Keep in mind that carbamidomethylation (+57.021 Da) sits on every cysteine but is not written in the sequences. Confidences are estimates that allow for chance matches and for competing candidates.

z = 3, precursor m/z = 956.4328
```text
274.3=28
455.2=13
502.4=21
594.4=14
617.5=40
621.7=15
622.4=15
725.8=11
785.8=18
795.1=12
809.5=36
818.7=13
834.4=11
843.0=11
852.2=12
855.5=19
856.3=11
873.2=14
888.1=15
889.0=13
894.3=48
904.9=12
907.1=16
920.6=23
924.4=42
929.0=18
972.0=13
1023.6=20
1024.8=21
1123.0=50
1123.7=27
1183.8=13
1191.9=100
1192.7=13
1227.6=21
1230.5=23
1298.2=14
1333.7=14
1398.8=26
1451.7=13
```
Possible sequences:
#1 ADVQAHGEGQEFSITCLVDEEEM[+15.9949]KK selected as M+1 [strong]
PTMs: oxidation on M23
Chemical formula: C119H188N32O46S2
Observed mass: 2866.277 Da (M+1 peak)
Assigned peaks:
* 594.4 = a6
* 622.4 = b6
* 785.8 = b15++
* 795.1 = y20+++
* 809.5 = y6
* 818.7 = y21+++
* 873.2 = y14++
* 894.3 = y23+++
* 924.4 = y7
* 972.0 = b18++
* 1023.6 = y8
* 1123.0 = y19++
* 1191.9 = y20++
* 1451.7 = b14-H2O

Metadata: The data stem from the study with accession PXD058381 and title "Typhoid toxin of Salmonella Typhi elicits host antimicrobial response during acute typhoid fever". The sample was prepared from Homo sapiens. Experimental condition: material: blood plasma, immunodepleted of 14 abundant proteins. Proteolysis: trypsin. The instrument in this experiment was LTQ Orbitrap Elite; ions were fragmented by CID. MS2 resolution: low (0.5 m/z tolerance).